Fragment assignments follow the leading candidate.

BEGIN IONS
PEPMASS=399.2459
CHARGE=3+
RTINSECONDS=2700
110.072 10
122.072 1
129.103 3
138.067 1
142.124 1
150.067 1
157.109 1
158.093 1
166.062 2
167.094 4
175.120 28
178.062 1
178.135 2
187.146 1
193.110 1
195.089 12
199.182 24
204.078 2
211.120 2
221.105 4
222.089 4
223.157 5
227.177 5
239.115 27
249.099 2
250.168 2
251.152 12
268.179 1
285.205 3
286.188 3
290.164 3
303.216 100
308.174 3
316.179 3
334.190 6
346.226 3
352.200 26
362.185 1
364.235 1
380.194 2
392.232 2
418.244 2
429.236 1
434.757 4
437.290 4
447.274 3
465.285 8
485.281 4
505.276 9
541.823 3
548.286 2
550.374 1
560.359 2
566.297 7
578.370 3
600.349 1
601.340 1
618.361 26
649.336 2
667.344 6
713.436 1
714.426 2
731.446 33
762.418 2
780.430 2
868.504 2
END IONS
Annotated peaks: 175.120 (y1) | 303.216 (y2) | 418.244 (y3) | 505.276 (y4) | 618.361 (y5) | 731.446 (y6) | 868.504 (y7) | 434.757 (y7++) | 485.281 (y8++) | 541.823 (y9++) | 227.177 (b2) | 465.285 (b4) | 578.370 (b5) | 157.109 (y1-H2O) | 158.093 (y1-NH3) | 285.205 (y2-H2O) | 286.188 (y2-NH3) | 600.349 (y5-H2O) | 601.340 (y5-NH3) | 713.436 (y6-H2O) | 714.426 (y6-NH3) | 447.274 (b4-H2O) | 560.359 (b5-H2O) | 199.182 (a2) | 437.290 (a4) | 550.374 (a5) | 211.120 (internal TH-CO) | 221.105 (internal TH-H2O) | 223.157 (internal HL-CO) | 239.115 (internal TH) | 251.152 (internal HL) | 334.190 (internal LTH-H2O) | 352.200 (internal LTH) | 364.235 (internal HLL) | 429.236 (internal LLSD) | 110.072 (imm. H)
Candidate sequences:
* ILTHLLSDKR (prob. 99%)
Chemical formula: C53H94N16O15; Monoisotopic mass: 1194.7085 Da; Precursor error: +6.2 ppm; Matched intensity: 83%; Precursor neutral mass: 1194.716 Da

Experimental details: Taxonomy: Homo sapiens. MS2 fragmentation method: HCD.